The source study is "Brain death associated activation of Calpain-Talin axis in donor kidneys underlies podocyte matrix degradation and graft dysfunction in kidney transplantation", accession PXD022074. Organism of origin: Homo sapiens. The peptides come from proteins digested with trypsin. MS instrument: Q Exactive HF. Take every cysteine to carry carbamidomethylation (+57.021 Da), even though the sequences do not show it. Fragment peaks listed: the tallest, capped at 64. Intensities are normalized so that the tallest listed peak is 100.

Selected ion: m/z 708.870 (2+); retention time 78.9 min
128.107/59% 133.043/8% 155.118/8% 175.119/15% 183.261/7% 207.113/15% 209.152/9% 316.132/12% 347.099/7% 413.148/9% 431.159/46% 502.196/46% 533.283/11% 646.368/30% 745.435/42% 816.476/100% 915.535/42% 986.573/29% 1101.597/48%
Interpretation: [+42.0106]-LCDAVAVLLNMR (90%)
Molecular formula: C60H105N17O18S2
Calculated monoisotopic mass: 1415.7265 Da
Bond coverage: 8 of 11
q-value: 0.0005
Taxon: Homo sapiens
Fragment annotation: y1 175.119, y4 533.283, y5 646.368, y6 745.435, y7 816.476, y8 915.535, y9 986.573, y10 1101.597, b2 316.132, b3 431.159, b4 502.196, b3-18 413.148, a1 128.107, internal-CDA 347.099, Imm-C(cam) 133.043